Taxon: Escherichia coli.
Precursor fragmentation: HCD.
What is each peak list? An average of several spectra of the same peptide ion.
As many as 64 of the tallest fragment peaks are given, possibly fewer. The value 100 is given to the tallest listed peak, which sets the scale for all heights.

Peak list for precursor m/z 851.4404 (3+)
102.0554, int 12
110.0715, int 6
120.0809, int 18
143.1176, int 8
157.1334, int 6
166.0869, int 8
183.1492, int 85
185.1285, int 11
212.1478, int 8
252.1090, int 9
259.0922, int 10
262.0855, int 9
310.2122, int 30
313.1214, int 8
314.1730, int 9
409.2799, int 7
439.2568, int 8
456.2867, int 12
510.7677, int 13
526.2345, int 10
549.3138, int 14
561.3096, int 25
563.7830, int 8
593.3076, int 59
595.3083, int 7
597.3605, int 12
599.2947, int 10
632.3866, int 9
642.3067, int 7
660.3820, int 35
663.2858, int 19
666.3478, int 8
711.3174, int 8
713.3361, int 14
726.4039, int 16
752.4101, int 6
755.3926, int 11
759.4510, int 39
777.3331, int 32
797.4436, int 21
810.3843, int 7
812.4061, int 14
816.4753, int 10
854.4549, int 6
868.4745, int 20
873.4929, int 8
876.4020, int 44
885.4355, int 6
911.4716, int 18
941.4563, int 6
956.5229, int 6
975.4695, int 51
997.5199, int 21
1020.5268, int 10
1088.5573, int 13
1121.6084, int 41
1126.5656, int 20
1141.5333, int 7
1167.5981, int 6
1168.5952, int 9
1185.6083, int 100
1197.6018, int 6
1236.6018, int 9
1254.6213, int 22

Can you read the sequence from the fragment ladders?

The precursor m/z of 851.4404 at charge 3+ translates to a neutral mass of 2551.299 Da.

In the y series, reading runs from the C-terminus and begins at water plus a proton (19.018):
y1 166.0869: +147.0691 = F
y2 313.1214: +147.0345 = M(+15.99)
y? 526.2345: +213.1131 = a gap (could be G + R, or N + V, in either order)
y? 663.2858: +137.0513 = H
y? 777.3331: +114.0473 = N
y? 876.4020: +99.0689 = V
y? 975.4695: +99.0675 = V
y? 1088.5573: +113.0878 = L/I
y? 1185.6083: +97.0510 = P
What is left from the last y ion to MH+: 1366.70 = a stretch that the mass alone does not identify

b ladder, starting at 1.007 for a proton, read from the N-terminus:
b2 185.1285: +184.1212 = a gap (could be A + L/I, in either order)
b3 314.1730: +129.0445 = E
b? 597.3605: +283.1875 = a stretch that the mass alone does not identify
b? 726.4039: +129.0434 = E
b? 797.4436: +71.0397 = A
b? 868.4745: +71.0309 = A
b? 997.5199: +129.0454 = E
b? 1126.5656: +129.0457 = E
b? 1197.6018: +71.0362 = A
b? 1254.6213: +57.0195 = G

The complement of y 1185.6083 lies 113.08 from b 1254.6213: L/I

What the steps support is (184.1212 Da)E(283.1875 Da)EAAEEAGLPLVVNH(213.1131 Da)M(+15.99)F; they leave the rest open. L = Leu or Ile.

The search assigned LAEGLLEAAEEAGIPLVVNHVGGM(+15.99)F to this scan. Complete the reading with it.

184.1212: LA, 184.121 by calculation
283.1875: GLL, 283.190 by calculation
213.1131: VGG, 213.111 by calculation
Peptide mass: 2551.299 Da (calculated).

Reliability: firm
Peak assignments: 166.0869 y1 +F, 313.1214 y2 +M(+15.99), 526.2345 y5 +VGG, 663.2858 y6 +H, 777.3331 y7 +N, 876.4020 y8 +V, 975.4695 y9 +V, 1088.5573 y10 +L, 1185.6083 y11 +P, 593.3076 y11^2, 185.1285 b2 +LA, 314.1730 b3 +E, 597.3605 b6 +GLL, 726.4039 b7 +E, 797.4436 b8 +A, 868.4745 b9 +A, 997.5199 b10 +E, 1126.5656 b11 +E, 1197.6018 b12 +A, 1254.6213 b13 +G, 599.2947 y6-64, 713.3361 y7-64, 812.4061 y8-64, 911.4716 y9-64, 1121.6084 y11-64, 561.3096 y11-64^2, 1236.6018 b13-18, 157.1334 a2, 252.1090 internal-NH, 259.0922 internal-EE, 262.0855 internal-GGM(+15.99), 310.2122 internal-PLV, 409.2799 internal-PLVV, 660.3820 internal-PLVVNH, 102.0554 Imm-E, 110.0715 Imm-H, 120.0809 Imm-F